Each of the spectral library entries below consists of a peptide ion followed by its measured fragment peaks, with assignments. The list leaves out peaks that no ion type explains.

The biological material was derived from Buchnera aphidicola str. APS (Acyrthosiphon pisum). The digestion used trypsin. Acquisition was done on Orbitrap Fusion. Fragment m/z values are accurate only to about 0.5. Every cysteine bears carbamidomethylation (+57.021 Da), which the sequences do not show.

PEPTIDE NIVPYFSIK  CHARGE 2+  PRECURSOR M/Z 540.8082
(120.07 102) immonium F;
(129.19 137) y1-H2O;
(136.08 227) immonium Y;
(147.14 110) y1;
(200.11 1000) a2;
(228.16 372) b2;
(327.26 142) b3;
(347.34 75) y3;
(377.71 107) y6++;
(494.36 103) y4;
(754.50 598) y6;
(755.43 181) y6 iso1;
(853.58 426) y7;
(854.46 159) y7 iso1
Reliability: very high

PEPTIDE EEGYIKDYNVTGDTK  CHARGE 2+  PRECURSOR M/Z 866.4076
(129.13 722) y1-H2O;
(136.00 768) immonium Y;
(147.10 351) y1;
(241.10 256) b2-H2O;
(248.20 1000) y2;
(298.07 197) b3-H2O;
(316.16 449) b3;
(420.14 225) y4;
(461.27 475) b4-H2O;
(479.26 312) b4;
(521.25 615) y5;
(564.43 233) a5;
(620.39 302) y6;
(737.84 200) y13++;
(857.33 517) precursor-H2O++;
(897.59 323) y8;
(1012.56 367) y9;
(1013.55 256) y9 iso1;
(1140.64 704) y10;
(1141.70 299) y10 iso1;
(1253.71 273) y11
Reliability: very high

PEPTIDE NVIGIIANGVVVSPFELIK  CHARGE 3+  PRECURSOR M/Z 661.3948
(120.14 395) immonium F;
(186.05 1000) a2;
(214.11 570) b2;
(325.19 254) y5++;
(327.20 262) b3;
(373.29 266) y3;
(746.60 548) y6;
(833.56 654) y7;
(932.60 510) y8;
(1031.66 590) y9
Reliability: very high